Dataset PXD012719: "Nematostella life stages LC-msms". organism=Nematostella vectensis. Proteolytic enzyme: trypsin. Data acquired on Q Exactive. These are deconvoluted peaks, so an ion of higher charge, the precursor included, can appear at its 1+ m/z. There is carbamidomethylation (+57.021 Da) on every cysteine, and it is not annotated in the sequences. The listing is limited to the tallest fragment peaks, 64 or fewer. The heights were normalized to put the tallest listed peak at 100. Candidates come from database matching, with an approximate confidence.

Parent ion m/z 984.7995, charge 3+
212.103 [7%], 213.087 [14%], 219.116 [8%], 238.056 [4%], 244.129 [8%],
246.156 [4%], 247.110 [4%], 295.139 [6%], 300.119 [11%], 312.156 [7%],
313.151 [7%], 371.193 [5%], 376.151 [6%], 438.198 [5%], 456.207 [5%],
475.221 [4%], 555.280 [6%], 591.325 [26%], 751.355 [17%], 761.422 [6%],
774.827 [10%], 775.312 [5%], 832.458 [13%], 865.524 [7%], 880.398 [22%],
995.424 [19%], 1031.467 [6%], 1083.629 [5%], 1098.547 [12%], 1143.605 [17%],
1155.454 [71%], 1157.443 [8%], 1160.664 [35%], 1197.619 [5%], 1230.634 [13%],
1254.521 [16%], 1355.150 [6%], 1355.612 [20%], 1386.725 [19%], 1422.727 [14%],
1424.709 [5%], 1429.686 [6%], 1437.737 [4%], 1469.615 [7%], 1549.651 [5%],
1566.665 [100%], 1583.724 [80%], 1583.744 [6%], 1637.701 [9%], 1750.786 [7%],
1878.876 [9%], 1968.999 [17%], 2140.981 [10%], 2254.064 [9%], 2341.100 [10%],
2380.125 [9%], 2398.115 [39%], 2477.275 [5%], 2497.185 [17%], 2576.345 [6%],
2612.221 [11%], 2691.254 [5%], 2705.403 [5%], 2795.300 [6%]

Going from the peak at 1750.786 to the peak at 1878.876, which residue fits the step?
They sit 128.090 apart, and that matches lysine (K) (residue mass 128.095).

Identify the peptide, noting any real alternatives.
GVSPDVGSLFDKLAPNTVCDECPTFAR
P(correct): 99%
Lower-ranked matches: nothing close

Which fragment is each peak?
- y2, 246.156
- y5, 591.325
- y6, 751.355
- y7, 880.398
- y8, 995.424
- y9, 1155.454
- y10, 1254.521
- y12, 1469.615
- y13, 1566.665
- y14, 1637.701
- y15, 1750.786
- y16, 1878.876
- y18, 2140.981
- y19, 2254.064
- y20, 2341.100
- y21, 2398.115
- y22, 2497.185
- y23, 2612.221
- b3, 244.129
- b5, 456.207
- b6, 555.280
- b14, 1386.725
- y13-NH3, 1549.651
- y13-H2O²⁺, 774.827
- y24-H2O, 2691.254
- b5-H2O, 438.198
- internal PN, 212.103
- internal PD, 213.087
- internal PNT-H2O, 295.139
- internal SPD, 300.119
- internal PDV, 312.156
- internal PNT, 313.151

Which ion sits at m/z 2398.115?
Peak m/z 2398.115 -> y21: the last 21 residues (GSLFDKLAPNTVCDECPTFAR), charge 1+.

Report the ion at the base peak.
m/z 1566.665 is identified as y13, representing the last 13 residues (PNTVCDECPTFAR), charge 1+.